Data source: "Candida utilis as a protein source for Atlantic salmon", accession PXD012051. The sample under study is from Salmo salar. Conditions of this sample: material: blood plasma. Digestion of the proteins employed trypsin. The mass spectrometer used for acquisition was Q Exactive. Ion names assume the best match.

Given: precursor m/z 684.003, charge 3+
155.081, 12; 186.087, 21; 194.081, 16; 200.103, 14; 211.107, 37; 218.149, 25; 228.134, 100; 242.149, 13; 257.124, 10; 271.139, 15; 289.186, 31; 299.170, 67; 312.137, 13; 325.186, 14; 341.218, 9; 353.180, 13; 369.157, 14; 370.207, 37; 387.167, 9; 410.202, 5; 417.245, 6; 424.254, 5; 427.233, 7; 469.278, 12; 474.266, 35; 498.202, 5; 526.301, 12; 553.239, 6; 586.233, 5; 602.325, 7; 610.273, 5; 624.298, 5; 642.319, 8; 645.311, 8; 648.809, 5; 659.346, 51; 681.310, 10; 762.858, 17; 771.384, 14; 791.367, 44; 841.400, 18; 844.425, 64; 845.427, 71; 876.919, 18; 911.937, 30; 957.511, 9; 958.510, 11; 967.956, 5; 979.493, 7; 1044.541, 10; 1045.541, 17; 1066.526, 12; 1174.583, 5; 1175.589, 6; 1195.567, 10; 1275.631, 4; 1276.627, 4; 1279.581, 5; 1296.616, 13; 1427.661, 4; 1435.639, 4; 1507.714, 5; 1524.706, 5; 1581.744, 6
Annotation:
155.081  int GP
186.087  int GQ
200.103  int QA
211.107  b2-NH3
218.149  y2
228.134  b2
242.149  int AAV
257.124  int GQA
271.139  int QAA
289.186  y3
299.170  b3
325.186  int AVGP
353.180  b4-NH3
370.207  b4
387.167  int GPMT
417.245  y4
469.278  b5
474.266  y5
526.301  b6
602.325  y6
642.319  y7-NH3
648.809  y13++
659.346  y7
762.858  y15++
791.367  y16++
844.425  y9
911.937  y19++
957.511  y10
958.510  y10 iso1
1044.541  y11
1195.567  y12
1279.581  y13-NH3
1296.616  y13
1427.661  y14
1524.706  y15
1581.744  y16
Match: VQAAVGPMTESLGQGQGQAAK, carrying a sodium ion in place of a proton (+21.982 Da) at an undetermined site (90%)
Species: Salmo salar